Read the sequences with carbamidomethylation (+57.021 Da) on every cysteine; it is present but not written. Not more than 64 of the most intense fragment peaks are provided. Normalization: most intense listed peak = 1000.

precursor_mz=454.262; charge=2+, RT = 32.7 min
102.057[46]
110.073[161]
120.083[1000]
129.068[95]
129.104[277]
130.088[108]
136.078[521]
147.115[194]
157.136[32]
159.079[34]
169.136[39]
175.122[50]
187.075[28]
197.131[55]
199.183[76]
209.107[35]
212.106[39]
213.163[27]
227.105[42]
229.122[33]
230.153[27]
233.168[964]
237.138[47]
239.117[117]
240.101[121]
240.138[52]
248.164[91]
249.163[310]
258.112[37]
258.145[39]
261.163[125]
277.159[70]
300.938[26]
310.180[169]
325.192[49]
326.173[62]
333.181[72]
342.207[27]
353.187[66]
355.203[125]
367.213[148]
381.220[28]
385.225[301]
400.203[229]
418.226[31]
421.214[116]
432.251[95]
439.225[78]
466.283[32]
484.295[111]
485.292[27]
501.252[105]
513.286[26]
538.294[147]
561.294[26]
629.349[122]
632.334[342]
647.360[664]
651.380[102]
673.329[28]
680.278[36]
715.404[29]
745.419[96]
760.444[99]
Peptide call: FIYVHTK
Certainty: firm
Modified residues: none | Monoisotopic mass: 906.4963 Da | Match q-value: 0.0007 | Residues the ladder does not order: none
Fragment assignments:
110.07,immonium H
120.08,immonium F
129.10,y1-H2O
130.09,y1-NH3
136.08,immonium Y
147.12,y1
230.15,y2-H2O
233.17,a2
237.14,int(VH)
239.12,int(HT)
248.16,y2
261.16,b2
367.21,y3-H2O
385.23,y3
400.20,int(YVH)
466.28,y4-H2O
484.30,y4
501.25,int(YVHT)
513.29,int(IYVH)
629.35,y5-H2O
647.36,y5
760.44,y6
Looks chimeric with: YLAEVGEK, 2+, precursor 454.75. Ions: b2 277.16, y3 333.18, y4 432.25, y5 561.29, y6 632.33, y7 745.42

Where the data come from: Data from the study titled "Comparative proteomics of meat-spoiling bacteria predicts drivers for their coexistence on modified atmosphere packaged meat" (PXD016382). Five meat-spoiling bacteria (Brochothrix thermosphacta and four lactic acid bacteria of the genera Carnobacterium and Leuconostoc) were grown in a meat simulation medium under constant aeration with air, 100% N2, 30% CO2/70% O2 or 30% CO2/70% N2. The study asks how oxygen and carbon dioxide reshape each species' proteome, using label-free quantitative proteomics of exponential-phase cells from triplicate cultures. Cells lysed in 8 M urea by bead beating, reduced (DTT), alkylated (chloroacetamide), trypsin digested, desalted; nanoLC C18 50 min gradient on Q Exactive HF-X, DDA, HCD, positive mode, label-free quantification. Sample details: material: bacterial cells; medium: meat simulation medium; time: exponential growth phase. The protease here was trypsin. Spectra were acquired by HCD fragmentation; the instrument was Q Exactive HF-X.